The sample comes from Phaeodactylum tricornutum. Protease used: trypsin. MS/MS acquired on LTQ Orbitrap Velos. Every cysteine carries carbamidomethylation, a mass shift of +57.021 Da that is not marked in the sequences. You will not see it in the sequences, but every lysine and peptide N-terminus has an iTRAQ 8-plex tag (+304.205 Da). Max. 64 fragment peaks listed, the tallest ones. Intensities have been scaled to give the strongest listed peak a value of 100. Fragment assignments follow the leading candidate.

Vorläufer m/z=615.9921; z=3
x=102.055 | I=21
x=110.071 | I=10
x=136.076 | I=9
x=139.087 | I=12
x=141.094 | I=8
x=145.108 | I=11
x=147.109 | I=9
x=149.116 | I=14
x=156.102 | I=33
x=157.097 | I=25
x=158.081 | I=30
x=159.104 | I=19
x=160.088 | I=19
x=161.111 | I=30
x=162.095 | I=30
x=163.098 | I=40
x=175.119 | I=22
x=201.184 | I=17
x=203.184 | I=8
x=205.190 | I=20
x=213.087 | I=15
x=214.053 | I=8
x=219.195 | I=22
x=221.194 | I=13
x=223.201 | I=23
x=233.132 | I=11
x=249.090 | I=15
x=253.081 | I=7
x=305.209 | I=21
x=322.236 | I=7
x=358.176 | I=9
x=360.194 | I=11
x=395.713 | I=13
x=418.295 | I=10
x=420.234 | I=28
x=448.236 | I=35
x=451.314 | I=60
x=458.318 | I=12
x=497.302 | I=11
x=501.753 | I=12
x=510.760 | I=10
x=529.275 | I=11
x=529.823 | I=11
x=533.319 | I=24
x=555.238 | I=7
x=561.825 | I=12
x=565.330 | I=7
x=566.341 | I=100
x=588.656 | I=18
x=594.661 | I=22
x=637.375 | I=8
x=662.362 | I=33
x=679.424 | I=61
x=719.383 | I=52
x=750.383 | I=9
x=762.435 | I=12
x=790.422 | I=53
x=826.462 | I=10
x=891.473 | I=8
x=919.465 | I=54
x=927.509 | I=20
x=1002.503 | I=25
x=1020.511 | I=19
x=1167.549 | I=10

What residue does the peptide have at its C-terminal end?
Lysine (K)

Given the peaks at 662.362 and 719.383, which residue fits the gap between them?
It works out to 57.021, which fits glycine (G) (residue mass 57.021).

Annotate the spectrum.
y1 451.314, y2 566.341, y3 679.424, y4 826.462, y5 927.509, b1 420.234, b2 533.319, b3 662.362, b4 719.383, b5 790.422, b6 919.465, b7 1020.511, b8 1167.549, b7-H2O 1002.503, a6 891.473, precursor-CH4SO³⁺ 594.661, TM(ox) internal 249.090, immonium E 102.055, whole tag 305.209

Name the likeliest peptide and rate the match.
DLEGAQ(deam)TM(ox)IDK
Estimated probability: 0.99
Lower-ranked matches: none found

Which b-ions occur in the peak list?
b1, b2, b3, b4, b5, b6, b7 and b8.